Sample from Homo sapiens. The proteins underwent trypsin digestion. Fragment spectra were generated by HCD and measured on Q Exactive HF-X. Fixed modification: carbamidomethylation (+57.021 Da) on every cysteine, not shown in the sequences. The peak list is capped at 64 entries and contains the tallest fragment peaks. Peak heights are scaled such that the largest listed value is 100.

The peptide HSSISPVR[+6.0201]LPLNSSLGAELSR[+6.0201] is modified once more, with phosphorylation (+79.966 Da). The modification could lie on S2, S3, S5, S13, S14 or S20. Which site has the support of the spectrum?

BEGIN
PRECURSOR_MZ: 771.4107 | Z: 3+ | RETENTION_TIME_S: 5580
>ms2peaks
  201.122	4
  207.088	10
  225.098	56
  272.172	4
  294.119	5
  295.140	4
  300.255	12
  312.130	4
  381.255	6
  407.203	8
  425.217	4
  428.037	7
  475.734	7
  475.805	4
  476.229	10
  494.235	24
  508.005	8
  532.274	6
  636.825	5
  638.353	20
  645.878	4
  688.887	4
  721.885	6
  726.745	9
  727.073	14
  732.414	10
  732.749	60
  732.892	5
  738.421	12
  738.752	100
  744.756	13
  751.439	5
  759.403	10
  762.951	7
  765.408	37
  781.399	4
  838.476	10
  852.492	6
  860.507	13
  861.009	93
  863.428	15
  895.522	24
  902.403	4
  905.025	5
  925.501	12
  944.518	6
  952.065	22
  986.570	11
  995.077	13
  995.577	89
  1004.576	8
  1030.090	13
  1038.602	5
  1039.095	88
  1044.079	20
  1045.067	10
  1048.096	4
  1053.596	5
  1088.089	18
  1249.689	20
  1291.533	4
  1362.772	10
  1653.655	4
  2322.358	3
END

Site assignment: S5 (HSSIS[+79.9663]PVR[+6.0201]LPLNSSLGAELSR[+6.0201]). Checked against b3 at 312.130, b4 at 425.217 and y17++ at 944.518: S5 fits, no fit for S3. b2 at 225.098, b4 at 425.217 and y17++ at 944.518: consistent with S5, not with S2. y16++ at 861.009, y9 at 925.501 and y12 at 1249.689 can be explained by S5 but not by S13.

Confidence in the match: 99%
Marked peaks: {"738.75": "precursor-H3PO4+++", "861.01": "y16++", "995.58": "y19-H3PO4++", "1039.10": "y20-H3PO4++", "225.10": "b2", "765.41": "precursor-H2O+++", "895.52": "y17-H3PO4++", "494.24": "b5-H3PO4", "952.07": "y18-H3PO4++", "1249.69": "y12", "638.35": "y6", "1088.09": "y20++", "925.50": "y9", "838.48": "y8", "732.41": "b14-H3PO4++", "207.09": "b2-H2O", "1362.77": "y13", "407.20": "b4-H2O", "762.95": "y14++", "475.73": "b8++", "944.52": "y17++", "381.26": "y3", "532.27": "b9++", "852.49": "b8-H3PO4", "294.12": "b3-H2O", "751.44": "y7", "425.22": "b4", "781.40": "b14++", "201.12": "internal SI", "688.89": "b13-H3PO4++", "312.13": "b3"}